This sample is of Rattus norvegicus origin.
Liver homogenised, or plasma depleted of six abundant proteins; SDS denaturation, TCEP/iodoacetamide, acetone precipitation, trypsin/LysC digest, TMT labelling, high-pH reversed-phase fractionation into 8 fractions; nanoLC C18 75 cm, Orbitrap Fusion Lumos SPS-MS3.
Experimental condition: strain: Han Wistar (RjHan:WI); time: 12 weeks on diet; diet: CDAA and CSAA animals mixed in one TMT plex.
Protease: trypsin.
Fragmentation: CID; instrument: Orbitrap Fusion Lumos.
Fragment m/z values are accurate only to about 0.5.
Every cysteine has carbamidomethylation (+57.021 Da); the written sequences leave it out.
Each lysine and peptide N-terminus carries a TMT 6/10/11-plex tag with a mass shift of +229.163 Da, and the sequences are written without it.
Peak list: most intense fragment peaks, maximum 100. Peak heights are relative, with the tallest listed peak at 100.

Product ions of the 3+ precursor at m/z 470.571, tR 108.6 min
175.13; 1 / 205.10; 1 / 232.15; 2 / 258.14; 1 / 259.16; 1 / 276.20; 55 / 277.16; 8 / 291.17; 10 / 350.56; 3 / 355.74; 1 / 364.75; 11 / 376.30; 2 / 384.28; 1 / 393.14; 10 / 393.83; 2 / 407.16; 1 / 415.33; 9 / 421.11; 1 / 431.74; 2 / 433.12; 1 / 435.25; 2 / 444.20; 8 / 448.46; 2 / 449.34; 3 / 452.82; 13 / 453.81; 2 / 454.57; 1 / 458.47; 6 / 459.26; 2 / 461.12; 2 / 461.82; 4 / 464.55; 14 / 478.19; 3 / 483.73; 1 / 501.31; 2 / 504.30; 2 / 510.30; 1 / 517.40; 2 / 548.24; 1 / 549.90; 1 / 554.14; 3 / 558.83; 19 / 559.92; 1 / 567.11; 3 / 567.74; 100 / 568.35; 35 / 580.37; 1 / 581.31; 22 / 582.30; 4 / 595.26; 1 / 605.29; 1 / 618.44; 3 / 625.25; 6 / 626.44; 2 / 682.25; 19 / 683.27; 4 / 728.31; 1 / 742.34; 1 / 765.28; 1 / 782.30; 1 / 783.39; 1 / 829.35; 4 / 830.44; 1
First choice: VDHFGFSDTR
Assignment confidence: firm
PTMs: only the fixed ones
Elemental formula: C60[13C]4H93N16[15N]O19
Theoretical neutral mass: 1408.6938 Da
Matched intensity: 70%
Bond coverage: 7 of 9
Measured neutral mass: 1408.691 Da
Peak annotations: 276.20 = y2, 478.19 = y4, 625.25 = y5, 682.25 = y6, 829.35 = y7, 415.33 = y7++, 444.20 = b2, 581.31 = b3, 291.17 = b3++, 364.75 = b4++, 393.14 = b5++, 567.74 = b8++, 618.44 = b9++, 558.83 = b8-H2O++, 464.55 = p-H2O+++, 582.30 = b3 isotope, 626.44 = y5 isotope, 683.27 = y6 isotope, 830.44 = y7 isotope